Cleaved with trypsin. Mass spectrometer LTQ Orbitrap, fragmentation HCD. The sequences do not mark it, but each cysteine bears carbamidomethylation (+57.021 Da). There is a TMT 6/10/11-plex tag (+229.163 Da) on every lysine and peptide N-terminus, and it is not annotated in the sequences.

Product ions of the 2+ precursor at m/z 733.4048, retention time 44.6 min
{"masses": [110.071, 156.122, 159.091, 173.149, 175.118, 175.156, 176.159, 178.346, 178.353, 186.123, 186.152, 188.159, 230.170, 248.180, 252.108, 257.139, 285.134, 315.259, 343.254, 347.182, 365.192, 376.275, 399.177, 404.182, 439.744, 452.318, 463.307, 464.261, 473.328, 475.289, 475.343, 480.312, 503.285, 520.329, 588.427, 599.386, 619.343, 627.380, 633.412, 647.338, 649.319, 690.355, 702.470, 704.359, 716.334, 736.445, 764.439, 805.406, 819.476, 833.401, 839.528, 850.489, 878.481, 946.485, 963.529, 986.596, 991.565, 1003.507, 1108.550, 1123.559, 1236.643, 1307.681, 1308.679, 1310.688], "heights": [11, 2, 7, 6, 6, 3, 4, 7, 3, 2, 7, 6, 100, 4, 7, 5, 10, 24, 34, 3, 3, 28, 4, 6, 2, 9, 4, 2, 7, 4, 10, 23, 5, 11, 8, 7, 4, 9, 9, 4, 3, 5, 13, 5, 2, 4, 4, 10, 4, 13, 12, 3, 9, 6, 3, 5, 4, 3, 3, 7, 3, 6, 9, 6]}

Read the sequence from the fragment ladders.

Precursor (2+) at m/z 733.4048: neutral mass 1464.795 Da.

y ions in order from the C-terminus, measured from water plus a proton (19.018):
y1 376.275: +357.257 = K(+229.16)
y2 463.307: +87.032 = S
y3 520.329: +57.022 = G
y4 633.412: +113.083 = L/I
y(n) 819.476: +186.064 = a gap (could be W, or A + D, or E + G, in either order)
y(n) 963.529: +144.053 = a gap (could be G + S, in either order)
y(n) 1123.559: +160.030 = C(+57.02)
Step from the final y ion to the whole peptide (MH+): 342.24 = L/I with the terminal +229.16

b series read N-terminus first; origin at a proton (1.007):
b1 343.254: +342.247 = L/I with the terminal +229.16
b2 503.285: +160.031 = C(+57.02)
b4 647.338: +144.053 = a gap (could be G + S, in either order)
b5 704.359: +57.021 = G
b6 833.401: +129.042 = E
b7 946.485: +113.084 = L/I
b8 1003.507: +57.022 = G
Remainder from the last b ion to MH+ minus water: 444.28 = a gap (could be K(+229.16) + S, in either order)

So far the sequence reads LC[144.053 Da]GELGSK, with masses in place of the unread parts. L stands for leucine or isoleucine, which have the same mass.

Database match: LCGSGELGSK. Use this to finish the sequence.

Gap 144.053 -> GS (144.053)
The peptide's calculated mass is 1464.801 Da.

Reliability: 99%
Peak identities: 230.17 is tag ion, 315.26 is a(1), 343.25 is b(1), 376.28 is y(1), 463.31 is y(2), 475.29 is a(2), 503.29 is b(2), 520.33 is y(3), 619.34 is a(4), 633.41 is y(4), 647.34 is b(4), 704.36 is b(5), 805.41 is a(6), 819.48 is y(6), 833.40 is b(6), 946.49 is b(7), 963.53 is y(8), 1003.51 is b(8), 1123.56 is y(9)